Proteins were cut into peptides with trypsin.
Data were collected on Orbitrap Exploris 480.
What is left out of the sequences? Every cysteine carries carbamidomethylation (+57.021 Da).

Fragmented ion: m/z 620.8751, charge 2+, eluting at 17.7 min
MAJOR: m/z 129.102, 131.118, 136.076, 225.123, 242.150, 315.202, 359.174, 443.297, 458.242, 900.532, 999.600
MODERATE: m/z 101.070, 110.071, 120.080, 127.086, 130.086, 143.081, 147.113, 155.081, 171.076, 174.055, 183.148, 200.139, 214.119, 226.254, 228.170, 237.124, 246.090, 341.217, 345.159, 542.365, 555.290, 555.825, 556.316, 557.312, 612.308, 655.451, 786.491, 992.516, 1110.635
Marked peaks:
Q immonium	101.070
y1-H2O	129.102
y1-NH3	130.086
y1	147.113
y2-H2O	200.139
int VN	214.119
b2-NH3	225.123
int VK	228.170
b2	242.150
int NM	246.090
y3	315.202
b3	341.217
int VNM	345.159
int NML	359.174
y4	443.297
int VNML	458.242
y5	542.365
y10-NH3 2+	555.825
y6	655.451
y7	786.491
y8	900.532
y9	999.600
y10-NH3	1110.635
Putative IDs: {"LQVNMLVKPAK": "99%"}
Modifications: none | Chemical formula: C56H101N15O14S | Theoretical neutral mass: 1239.7373 Da | Cleavages seen: 8 of 10 | Measured neutral mass: 1239.736 Da | Residues whose order the peaks leave open: L1-Q2, P9-A10